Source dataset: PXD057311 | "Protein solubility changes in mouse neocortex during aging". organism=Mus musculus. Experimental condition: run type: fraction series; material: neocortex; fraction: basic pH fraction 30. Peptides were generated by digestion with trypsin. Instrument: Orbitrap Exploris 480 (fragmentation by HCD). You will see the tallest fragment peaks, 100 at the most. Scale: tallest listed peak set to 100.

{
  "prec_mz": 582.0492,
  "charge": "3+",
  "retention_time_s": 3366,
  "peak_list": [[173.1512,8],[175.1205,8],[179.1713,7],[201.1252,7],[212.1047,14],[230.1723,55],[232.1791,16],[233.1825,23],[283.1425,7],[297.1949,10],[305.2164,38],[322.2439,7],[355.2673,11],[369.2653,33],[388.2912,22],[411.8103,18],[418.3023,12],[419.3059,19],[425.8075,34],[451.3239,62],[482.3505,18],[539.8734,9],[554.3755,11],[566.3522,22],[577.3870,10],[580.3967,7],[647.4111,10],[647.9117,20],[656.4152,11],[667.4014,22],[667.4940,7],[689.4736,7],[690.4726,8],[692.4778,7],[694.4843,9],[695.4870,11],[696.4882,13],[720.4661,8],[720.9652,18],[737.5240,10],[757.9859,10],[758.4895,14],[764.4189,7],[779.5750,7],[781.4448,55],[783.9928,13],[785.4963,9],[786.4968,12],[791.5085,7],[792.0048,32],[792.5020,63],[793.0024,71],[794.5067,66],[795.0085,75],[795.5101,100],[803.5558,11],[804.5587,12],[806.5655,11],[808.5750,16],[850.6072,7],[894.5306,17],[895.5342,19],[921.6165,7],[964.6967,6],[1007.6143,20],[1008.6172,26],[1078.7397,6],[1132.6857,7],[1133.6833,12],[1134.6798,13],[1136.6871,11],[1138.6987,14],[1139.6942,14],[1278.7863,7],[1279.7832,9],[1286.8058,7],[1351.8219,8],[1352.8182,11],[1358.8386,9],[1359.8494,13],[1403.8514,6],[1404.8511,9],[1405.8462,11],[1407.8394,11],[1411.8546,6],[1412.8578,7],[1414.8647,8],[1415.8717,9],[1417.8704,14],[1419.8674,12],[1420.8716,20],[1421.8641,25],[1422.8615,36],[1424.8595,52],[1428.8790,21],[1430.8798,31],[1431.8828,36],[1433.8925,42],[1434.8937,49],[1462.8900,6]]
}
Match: (+304.21)-K(+304.21)LINTDK(+304.21)
Certainty: firm, 99%
Calculated monoisotopic mass: 1743.1076 Da
Error: +10.4 ppm
Intensity explained: 20%
Bond coverage: 6 of 6
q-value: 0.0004
Neutral mass: 1743.126 Da
Stretches of unproven order: none
Peak identities: y1 at 451.3239 | y2 at 566.3522 | y3 at 667.4014 | y4 at 781.4448 | y5 at 894.5306 | y6 at 1007.6143 | b1 at 737.5240 | b1(2+) at 369.2653 | b2 at 850.6072 | b2(2+) at 425.8075 | b3(2+) at 482.3505 | b6(2+) at 647.4111 | y4-17 at 764.4189 | tag ion at 305.2164 | y5 isotope at 895.5342